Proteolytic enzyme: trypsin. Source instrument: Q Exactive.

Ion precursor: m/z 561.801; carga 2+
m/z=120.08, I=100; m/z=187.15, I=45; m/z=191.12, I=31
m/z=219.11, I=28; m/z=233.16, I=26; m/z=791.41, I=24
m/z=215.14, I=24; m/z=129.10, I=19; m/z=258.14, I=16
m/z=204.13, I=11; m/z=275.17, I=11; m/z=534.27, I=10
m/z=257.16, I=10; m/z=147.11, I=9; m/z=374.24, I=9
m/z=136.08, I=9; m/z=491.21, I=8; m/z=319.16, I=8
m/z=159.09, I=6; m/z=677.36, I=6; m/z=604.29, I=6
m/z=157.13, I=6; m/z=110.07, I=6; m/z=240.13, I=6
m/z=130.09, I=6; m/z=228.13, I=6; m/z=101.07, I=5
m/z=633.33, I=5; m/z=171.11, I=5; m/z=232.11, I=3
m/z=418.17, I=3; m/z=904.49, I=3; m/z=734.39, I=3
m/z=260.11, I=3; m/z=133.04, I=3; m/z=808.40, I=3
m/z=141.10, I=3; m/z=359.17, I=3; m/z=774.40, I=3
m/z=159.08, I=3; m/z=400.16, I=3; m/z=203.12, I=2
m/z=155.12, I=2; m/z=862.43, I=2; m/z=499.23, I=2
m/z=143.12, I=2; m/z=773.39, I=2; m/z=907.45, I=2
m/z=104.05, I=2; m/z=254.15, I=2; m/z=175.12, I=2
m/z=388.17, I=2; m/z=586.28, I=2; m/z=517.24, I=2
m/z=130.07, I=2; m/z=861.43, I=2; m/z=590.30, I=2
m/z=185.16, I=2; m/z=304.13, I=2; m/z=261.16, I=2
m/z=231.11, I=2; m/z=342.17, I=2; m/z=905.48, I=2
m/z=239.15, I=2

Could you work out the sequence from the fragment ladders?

The precursor is at m/z 561.801, its charge is 2+, and its neutral mass is 1121.587 Da.

y series, reading in from the C-terminus, initial value water plus a proton (19.018):
y1 147.11: +128.09 = K
y2 275.17: +128.06 = Q
y3 374.24: +99.07 = V
y4 534.27: +160.03 = C(+57.02)
y5 633.33: +99.06 = V
y6 734.39: +101.06 = T
y7 791.41: +57.02 = G
y8 904.49: +113.08 = L/I
Mass difference, last y ion to MH+: 218.10 = a gap, perhaps A + F

Combined: {218.10}LGTVC[Carbamidomethyl]VQK. These steps give only the mass of each gap. Any L could be I.

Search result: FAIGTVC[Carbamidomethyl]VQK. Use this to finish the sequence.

The gap of 218.10 is FA, calculated 218.106.
The whole peptide comes to 1121.590 Da, against 1121.587 measured.

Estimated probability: 99%
Marked peaks:
y1 +K: 147.11
y2 +Q: 275.17
y3 +V: 374.24
y4 +C[Carbamidomethyl]: 534.27
y5 +V: 633.33
y6 +T: 734.39
y7 +G: 791.41
y8 +I: 904.49
b2 +FA: 219.11
y1-H2O: 129.10
y1-NH3: 130.09
y2-H2O: 257.16
y2-NH3: 258.14
y4-NH3: 517.24
y7-H2O: 773.39
y7-NH3: 774.40
a2: 191.12
int(IG-CO): 143.12
int(GT): 159.08
int(IG): 171.11
int(VQ): 228.13
int(VC[Carbamidomethyl]-CO): 232.11
int(VC[Carbamidomethyl]): 260.11
int(VC[Carbamidomethyl]V): 359.17
int(C[Carbamidomethyl]VQ): 388.17
int(GTVC[Carbamidomethyl]): 418.17
immonium Q: 101.07
immonium F: 120.08
immonium C(cam): 133.04